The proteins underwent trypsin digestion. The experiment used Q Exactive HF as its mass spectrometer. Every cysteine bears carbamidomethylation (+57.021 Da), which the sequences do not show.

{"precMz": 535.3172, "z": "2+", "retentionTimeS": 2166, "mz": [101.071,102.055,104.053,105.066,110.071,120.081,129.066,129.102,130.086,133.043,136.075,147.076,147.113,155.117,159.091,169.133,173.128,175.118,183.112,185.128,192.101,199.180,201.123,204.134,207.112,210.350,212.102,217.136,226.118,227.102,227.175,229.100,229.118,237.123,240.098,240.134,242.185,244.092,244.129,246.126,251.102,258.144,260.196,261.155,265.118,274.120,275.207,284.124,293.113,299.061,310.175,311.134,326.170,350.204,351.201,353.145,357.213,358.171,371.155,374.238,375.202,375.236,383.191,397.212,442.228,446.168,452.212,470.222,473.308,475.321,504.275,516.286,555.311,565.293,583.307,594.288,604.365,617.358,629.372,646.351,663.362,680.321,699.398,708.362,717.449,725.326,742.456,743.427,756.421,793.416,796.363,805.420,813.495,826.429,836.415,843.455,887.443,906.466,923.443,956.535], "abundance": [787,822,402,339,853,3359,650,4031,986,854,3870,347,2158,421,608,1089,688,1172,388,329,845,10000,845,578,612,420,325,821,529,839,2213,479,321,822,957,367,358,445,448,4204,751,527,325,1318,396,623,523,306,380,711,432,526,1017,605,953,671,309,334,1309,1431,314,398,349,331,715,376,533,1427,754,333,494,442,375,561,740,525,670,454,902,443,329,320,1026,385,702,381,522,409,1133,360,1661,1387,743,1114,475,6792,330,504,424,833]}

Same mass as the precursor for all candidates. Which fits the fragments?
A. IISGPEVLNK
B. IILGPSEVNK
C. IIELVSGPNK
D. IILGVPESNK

Choose A, IISGPEVLNK. Matching the b and y ions to the spectrum gives 10 for A, 5 for B, 5 for C and 5 for D.

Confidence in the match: 0.99
Peak identities: a2 (199.180) | y8 (843.455) | y1-H2O (129.102) | b2 (227.175) | y1 (147.113) | y3 (374.238) | y2 (261.155) | internal SGPE (371.155) | y7 (756.421) | y8-NH3 (826.429) | y6 (699.398) | internal PEV (326.170) | y1-NH3 (130.086) | y9 (956.535) | Imm-E (102.055) | y4 (473.308) | y6^2+ (350.204) | internal ISG (258.144) | y2-NH3 (244.129) | internal ISG-H2O (240.134) | internal GPEV (383.191) | y3-NH3 (357.213) | internal GPE (284.124)